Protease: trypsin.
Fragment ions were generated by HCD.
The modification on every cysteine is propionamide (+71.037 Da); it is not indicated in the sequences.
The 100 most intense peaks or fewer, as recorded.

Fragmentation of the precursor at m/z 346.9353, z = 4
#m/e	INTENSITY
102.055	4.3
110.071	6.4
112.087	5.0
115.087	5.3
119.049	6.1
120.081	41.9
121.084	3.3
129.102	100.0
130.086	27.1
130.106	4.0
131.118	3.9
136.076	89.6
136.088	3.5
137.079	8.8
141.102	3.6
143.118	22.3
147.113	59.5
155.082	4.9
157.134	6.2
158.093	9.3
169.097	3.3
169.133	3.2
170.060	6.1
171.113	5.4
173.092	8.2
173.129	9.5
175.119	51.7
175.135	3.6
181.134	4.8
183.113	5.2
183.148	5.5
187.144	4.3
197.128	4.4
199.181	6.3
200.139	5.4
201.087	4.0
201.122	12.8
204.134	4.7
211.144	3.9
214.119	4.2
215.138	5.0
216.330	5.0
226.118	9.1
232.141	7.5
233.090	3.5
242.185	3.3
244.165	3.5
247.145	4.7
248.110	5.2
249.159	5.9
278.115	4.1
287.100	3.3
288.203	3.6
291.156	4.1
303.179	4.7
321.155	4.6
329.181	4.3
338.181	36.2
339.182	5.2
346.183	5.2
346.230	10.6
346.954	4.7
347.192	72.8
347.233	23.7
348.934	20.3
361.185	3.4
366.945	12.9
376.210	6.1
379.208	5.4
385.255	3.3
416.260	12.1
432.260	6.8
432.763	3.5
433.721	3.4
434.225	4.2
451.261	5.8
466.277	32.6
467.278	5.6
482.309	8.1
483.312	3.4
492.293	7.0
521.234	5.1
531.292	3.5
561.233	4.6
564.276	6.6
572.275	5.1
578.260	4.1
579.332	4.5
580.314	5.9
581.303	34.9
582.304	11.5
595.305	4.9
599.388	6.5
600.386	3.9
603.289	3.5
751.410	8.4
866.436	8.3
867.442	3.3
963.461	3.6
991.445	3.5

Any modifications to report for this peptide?
Nope.

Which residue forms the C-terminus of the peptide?
Arginine (R)

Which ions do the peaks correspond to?
y1 (175.12); y2 (338.18); y3 (466.28); y4 (581.30); y4²⁺ (291.16); y6 (751.41); y6²⁺ (376.21); y7 (866.44); y7²⁺ (433.72); y9²⁺ (572.28); b2 (242.19); y1-NH3 (158.09); y2-NH3 (321.16); y4-NH3 (564.28); NDG internal (287.10); KYND internal (521.23); R-NH3 immonium (112.09); Y immonium (136.08); Y immonium M+1 (137.08); y2 M+1 (339.18); y3 M+1 (467.28); y4 M+1 (582.30); y7 M+1 (867.44)

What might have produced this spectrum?
IKYNDGLDKYR
Estimated confidence: confident
Alternatives: none close